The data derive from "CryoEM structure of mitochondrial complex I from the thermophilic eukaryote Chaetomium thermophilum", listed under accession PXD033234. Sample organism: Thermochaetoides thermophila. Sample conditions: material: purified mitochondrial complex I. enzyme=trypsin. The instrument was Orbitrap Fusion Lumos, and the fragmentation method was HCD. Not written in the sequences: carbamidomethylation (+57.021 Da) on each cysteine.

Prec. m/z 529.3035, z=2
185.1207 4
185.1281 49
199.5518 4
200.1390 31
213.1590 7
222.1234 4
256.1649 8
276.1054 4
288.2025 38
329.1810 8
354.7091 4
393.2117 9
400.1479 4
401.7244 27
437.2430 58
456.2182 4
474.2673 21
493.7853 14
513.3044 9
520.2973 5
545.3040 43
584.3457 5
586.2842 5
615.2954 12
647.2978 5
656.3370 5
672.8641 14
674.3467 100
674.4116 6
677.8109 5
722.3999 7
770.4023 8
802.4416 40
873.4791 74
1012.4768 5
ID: ALAKEAGELR - near certain
Molecular formula: C45H80N14O15
Precursor mass error: -0.3 ppm
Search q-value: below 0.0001
Protein: Glucosidase 2 subunit beta (CTHT_0046400, G0S9M2)
Taxon: Chaetomium thermophilum
Observed mass: 1056.592 Da
Explained peaks: 288.2025 = y2; 474.2673 = y4; 545.3040 = y5; 674.3467 = y6; 802.4416 = y7; 401.7244 = y7 2+; 873.4791 = y8; 437.2430 = y8 2+; 493.7853 = y9 2+; 185.1281 = b2; 256.1649 = b3; 513.3044 = b5; 584.3457 = b6; 770.4023 = b8; 656.3370 = y6-H2O; 393.2117 = y7-NH3 2+; 520.2973 = parent-H2O 2+; 200.1390 = internal AK; 329.1810 = internal AKE